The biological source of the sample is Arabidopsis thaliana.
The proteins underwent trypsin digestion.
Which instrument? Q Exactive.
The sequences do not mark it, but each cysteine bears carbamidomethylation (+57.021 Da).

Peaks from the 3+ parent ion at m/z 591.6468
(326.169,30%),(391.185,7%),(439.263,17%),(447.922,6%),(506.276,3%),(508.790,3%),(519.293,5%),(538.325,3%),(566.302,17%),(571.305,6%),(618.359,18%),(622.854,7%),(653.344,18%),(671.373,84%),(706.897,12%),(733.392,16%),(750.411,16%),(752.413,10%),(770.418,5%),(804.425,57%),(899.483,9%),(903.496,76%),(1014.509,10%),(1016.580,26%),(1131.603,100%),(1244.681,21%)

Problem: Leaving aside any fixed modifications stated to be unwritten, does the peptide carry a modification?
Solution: No modification to report.

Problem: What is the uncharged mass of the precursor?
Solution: First m/z − 1.00728, then × 3: 1771.919 Da.

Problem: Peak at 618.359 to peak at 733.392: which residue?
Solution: For a gap of 115.033, the match is aspartate (D), with residue mass 115.027.

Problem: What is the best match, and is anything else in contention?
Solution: SWSAPIDIVADVKSER, probability 99%

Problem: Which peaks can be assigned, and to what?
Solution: y9++ 508.79, y4 519.29, internal-PIDIV 538.33, y10++ 566.30, y5 618.36, y11++ 622.85, y12++ 671.37, y13++ 706.90, y6 733.39, y14++ 750.41, y7 804.43, y8 903.50, y9 1016.58, y10 1131.60, y11 1244.68

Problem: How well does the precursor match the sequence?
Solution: Theory gives m/z 591.6441; the error is then +4.6 ppm.

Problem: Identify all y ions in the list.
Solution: y4, y5, y6, y7, y8, y9, y10, y11, y12, y13 and y14.

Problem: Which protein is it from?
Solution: Uncharacterized protein At1g32220, chloroplastic (At1g32220, Q9FVR6), residues 49 to 64.

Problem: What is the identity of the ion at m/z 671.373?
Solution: You are looking at y12++ at m/z 671.373, which corresponds to the last 12 residues (PIDIVADVKSER), charge 2+.